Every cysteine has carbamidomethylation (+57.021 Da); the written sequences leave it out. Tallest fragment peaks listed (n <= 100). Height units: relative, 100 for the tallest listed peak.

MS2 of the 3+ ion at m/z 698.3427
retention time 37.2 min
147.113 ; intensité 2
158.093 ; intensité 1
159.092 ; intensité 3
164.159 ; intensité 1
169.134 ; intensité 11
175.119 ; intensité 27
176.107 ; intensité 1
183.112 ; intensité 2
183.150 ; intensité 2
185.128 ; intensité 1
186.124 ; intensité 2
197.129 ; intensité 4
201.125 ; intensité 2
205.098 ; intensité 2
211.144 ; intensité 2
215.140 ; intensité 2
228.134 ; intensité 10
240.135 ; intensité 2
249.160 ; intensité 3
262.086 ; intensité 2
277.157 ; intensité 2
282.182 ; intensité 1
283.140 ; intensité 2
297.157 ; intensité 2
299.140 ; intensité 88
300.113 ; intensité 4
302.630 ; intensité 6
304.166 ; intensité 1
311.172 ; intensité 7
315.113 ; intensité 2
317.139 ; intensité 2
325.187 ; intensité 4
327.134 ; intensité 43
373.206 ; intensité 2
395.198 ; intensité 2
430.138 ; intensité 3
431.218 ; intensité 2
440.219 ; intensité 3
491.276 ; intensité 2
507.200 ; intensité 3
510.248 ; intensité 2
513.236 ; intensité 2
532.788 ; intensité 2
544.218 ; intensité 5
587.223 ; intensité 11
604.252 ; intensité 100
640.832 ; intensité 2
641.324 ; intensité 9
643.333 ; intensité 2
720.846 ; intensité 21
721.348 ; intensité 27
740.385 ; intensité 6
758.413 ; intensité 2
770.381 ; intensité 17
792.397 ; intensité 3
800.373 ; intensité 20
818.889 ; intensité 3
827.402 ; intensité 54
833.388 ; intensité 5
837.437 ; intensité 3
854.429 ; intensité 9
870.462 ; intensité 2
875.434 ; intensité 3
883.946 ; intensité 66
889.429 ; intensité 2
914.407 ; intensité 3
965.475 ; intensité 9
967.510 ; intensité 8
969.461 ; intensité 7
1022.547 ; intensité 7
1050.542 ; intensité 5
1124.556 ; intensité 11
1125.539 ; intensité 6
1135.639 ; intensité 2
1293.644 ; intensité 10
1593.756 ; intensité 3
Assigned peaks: 175.119 y1, 507.200 y4, 604.252 y5, 302.630 y5++, 800.373 y7, 1124.556 y10, 640.832 y11++, 720.846 y12++, 770.381 y13++, 827.402 y14++, 883.946 y15++, 965.475 y16++, 327.134 b2, 440.219 b3, 969.461 b7, 1293.644 b10, 158.093 y1-NH3, 587.223 y5-NH3, 818.889 y14-NH3++, 875.434 y15-NH3++, 299.140 a2, 169.134 internal PV-CO, 183.150 internal PL-CO, 197.129 internal PV, 211.144 internal PL, 228.134 internal LN, 249.160 internal YL-CO, 277.157 internal YL, 311.172 internal NPV, 315.113 internal PGC, 317.139 internal CR, 325.187 internal PLN, 430.138 internal PGCD, 721.348 y12++ isotope
First choice: YYLNVCRPLNPVPGCDR [confident, 99%]
PTMs: only the fixed ones | Molecular formula: C91H141N27O26S2 | Monoisotopic mass: 2091.9983 Da | Intensity explained: 82% | Bonds covered: 11 of 16 | From protein: Cation-independent mannose-6-phosphate receptor (Igf2r, Q07113) | Precursor neutral mass: 2092.006 Da | Order not shown by the fragments: P8-N10, P11-V12, G14-D16

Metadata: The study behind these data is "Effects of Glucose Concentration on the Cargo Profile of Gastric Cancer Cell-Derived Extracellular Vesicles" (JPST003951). Species: Mus musculus. Sample conditions: strain: GAN-KP gastric cancer cells; material: extracellular vesicles from conditioned medium. Proteolysis: trypsin. Acquired on Q Exactive.